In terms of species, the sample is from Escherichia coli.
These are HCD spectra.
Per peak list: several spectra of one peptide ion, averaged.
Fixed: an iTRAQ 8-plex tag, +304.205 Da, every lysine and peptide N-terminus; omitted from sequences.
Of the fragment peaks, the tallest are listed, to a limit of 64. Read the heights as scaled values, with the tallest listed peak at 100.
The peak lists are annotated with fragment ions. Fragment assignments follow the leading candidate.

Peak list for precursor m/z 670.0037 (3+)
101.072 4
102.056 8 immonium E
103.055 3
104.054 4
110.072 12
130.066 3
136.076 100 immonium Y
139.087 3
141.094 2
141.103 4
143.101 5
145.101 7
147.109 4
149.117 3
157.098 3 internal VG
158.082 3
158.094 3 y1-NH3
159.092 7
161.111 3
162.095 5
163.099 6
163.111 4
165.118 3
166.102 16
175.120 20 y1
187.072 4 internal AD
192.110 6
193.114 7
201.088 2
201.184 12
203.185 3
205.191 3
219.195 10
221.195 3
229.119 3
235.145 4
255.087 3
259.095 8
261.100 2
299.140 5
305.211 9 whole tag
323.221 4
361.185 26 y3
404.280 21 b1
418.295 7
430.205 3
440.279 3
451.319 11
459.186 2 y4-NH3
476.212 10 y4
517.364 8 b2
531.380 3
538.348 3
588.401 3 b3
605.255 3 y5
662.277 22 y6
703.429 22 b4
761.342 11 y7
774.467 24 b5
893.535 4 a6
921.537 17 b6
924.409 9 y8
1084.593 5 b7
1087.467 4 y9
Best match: VLADAFYYVGEN[+0.9840]GER
Conf.: high, 99%
Elemental formula: C84[13C]7H134N21[15N]O29 | Intensity explained: 63% | Organism: Escherichia coli